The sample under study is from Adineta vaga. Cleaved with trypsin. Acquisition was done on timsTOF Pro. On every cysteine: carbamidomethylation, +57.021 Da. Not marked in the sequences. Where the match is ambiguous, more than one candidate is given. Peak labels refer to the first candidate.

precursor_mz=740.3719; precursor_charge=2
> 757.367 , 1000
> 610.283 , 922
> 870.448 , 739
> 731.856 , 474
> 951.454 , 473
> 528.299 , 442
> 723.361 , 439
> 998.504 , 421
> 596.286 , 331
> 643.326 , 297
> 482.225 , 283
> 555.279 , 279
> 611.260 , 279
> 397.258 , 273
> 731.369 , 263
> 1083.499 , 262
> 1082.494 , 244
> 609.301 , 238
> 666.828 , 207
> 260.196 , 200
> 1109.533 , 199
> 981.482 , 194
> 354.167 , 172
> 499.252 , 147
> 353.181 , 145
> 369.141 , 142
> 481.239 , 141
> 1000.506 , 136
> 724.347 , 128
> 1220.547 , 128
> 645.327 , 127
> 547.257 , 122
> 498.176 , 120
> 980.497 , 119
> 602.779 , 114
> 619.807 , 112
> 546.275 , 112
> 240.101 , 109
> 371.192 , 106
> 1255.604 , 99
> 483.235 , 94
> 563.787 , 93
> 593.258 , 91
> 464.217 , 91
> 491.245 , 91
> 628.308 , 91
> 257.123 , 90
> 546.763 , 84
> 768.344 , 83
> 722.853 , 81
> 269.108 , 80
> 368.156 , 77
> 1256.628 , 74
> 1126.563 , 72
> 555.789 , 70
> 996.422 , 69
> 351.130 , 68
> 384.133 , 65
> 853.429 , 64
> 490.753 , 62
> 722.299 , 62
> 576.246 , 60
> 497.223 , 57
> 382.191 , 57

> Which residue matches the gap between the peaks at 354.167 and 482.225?
Peak-to-peak difference 128.058; matches glutamine (Q), residue mass 128.059.

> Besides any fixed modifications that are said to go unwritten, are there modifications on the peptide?
Yes (cyclisation to pyroglutamate on the N-terminus).

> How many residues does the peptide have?
Its length is 12 residues.

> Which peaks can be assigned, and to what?
260.196 = y2 | 397.258 = y3 | 528.299 = y4 | 643.326 = y5 | 757.367 = y6 | 870.448 = y7 | 998.504 = y8 | 1126.563 = y9 | 563.787 = y9^2 | 1255.604 = y10 | 628.308 = y10^2 | 354.167 = b3 | 482.225 = b4 | 610.283 = b5 | 723.361 = b6 | 1083.499 = b9 | 1220.547 = b10 | 853.429 = y7-NH3 | 980.497 = y8-H2O | 981.482 = y8-NH3 | 490.753 = y8-H2O^2 | 491.245 = y8-NH3^2 | 1109.533 = y9-NH3 | 555.279 = y9-NH3^2 | 619.807 = y10-NH3^2 | 464.217 = b4-H2O | 593.258 = b5-NH3 | 731.369 = parent-H2O^2 | 731.856 = parent-NH3^2 | 257.123 = int QQ | 269.108 = int MH | 353.181 = int LEQ-H2O | 371.192 = int LEQ | 382.191 = int MHI | 384.133 = int DMH | 498.176 = int NDMH | 499.252 = int LEQQ

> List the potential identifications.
{"[-17.0265]-QLEQQLNDMHIK": 0.99}

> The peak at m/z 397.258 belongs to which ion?
m/z 397.258 corresponds to y3, i.e. the last 3 residues (HIK), charge 1+.

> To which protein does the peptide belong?
Myosin heavy chain (EDS130_LOCUS32064, A0A815FLX4, Adineta ricciae), residues 1250 to 1261 (not unique: other genes encoding it, 10).